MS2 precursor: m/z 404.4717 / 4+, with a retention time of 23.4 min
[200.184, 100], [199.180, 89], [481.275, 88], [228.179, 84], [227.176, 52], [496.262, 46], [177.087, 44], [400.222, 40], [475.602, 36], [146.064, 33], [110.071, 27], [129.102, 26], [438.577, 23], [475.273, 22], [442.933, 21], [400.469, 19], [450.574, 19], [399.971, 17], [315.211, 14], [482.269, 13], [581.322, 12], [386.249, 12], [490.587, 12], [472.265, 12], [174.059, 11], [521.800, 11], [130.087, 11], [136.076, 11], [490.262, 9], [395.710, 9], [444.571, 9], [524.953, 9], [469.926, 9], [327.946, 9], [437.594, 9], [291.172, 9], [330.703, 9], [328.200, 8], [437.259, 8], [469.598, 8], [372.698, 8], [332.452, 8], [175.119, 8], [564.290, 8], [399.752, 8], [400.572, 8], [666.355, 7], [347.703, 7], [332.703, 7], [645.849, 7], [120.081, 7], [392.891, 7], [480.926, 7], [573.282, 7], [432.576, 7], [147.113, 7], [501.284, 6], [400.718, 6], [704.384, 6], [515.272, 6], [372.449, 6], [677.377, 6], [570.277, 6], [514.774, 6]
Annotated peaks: y1 at 147.11, y7++ at 472.27, y8++ at 521.80, y10+++ at 442.93, y10++++ at 332.45, y11+++ at 481.28, b1 at 174.06, b4 at 573.28, b8++ at 514.77, b10++ at 666.36, b10+++ at 444.57, b11+++ at 490.26, y1-H2O at 129.10, y1-NH3 at 130.09, a1 at 146.06, precursor-H2O++++ at 399.97, int(EFRH) at 570.28, Imm-H at 110.07, Imm-F at 120.08, y10++++ isotope at 332.70, b8++ isotope at 515.27
Proposed sequence: [Acetyl]-MDRKVAREFRHK
Est. probability: 0.99
Formula: C69H115N25O18S
Theoretical neutral mass: 1613.8573 Da
Protein's organism: Homo sapiens
Neutral mass: 1613.858 Da
Order taken from the database: R3-K4, A6-E8, F9-R10

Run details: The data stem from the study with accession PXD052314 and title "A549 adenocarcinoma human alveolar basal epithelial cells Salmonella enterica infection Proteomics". Species listed for the study: Escherichia coli and Homo sapiens. The sample: strain: A549; material: cells. No enzymatic digestion preceded the measurement of these peptides. Instrument: Orbitrap Exploris 480 (fragmentation by HCD).